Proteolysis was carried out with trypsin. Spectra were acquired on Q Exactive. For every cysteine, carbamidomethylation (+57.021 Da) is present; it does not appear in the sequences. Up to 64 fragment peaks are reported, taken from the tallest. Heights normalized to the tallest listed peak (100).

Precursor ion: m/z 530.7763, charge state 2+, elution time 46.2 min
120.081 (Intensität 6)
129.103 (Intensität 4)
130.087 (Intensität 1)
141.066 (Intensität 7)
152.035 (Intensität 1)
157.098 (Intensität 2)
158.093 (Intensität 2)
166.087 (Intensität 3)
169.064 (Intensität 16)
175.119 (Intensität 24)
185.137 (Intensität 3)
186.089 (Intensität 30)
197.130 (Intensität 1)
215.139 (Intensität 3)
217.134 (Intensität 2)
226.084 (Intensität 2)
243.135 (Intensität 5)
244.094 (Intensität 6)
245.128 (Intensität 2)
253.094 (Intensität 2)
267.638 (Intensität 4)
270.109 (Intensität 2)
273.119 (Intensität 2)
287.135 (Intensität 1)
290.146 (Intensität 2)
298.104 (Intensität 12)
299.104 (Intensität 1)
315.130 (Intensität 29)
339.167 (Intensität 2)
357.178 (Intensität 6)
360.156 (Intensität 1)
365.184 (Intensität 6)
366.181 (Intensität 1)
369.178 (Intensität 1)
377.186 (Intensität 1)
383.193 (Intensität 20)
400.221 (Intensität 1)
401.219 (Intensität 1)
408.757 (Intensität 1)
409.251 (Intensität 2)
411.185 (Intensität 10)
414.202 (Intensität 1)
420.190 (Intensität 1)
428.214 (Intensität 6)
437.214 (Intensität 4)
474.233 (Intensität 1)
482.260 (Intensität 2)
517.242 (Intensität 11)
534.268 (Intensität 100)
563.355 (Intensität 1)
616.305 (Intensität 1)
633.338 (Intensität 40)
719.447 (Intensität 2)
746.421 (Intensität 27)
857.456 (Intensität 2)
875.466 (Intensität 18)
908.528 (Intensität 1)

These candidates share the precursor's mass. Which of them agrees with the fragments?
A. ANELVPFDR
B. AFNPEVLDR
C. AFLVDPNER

Result: A, ANELVPFDR.

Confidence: firm
Fragment ions: 120.081 (imm(F)) | 158.093 (a2) | 169.064 (b2-NH3) | 175.119 (y1) | 186.089 (b2) | 197.130 (int VP) | 215.139 (int EL-CO) | 217.134 (int PF-CO) | 226.084 (int NE-H2O) | 243.135 (int EL) | 244.094 (int NE) | 245.128 (int PF) | 267.638 (y4²⁺) | 273.119 (y2-NH3) | 287.135 (a3) | 290.146 (y2) | 298.104 (b3-NH3) | 315.130 (b3) | 339.167 (int NEL-H2O) | 357.178 (int NEL) | 360.156 (int PFD) | 400.221 (a4) | 411.185 (b4-NH3) | 420.190 (y3-NH3) | 428.214 (b4) | 437.214 (y3) | 517.242 (y4-NH3) | 534.268 (y4) | 616.305 (y5-NH3) | 633.338 (y5) | 746.421 (y6) | 857.456 (y7-H2O) | 875.466 (y7)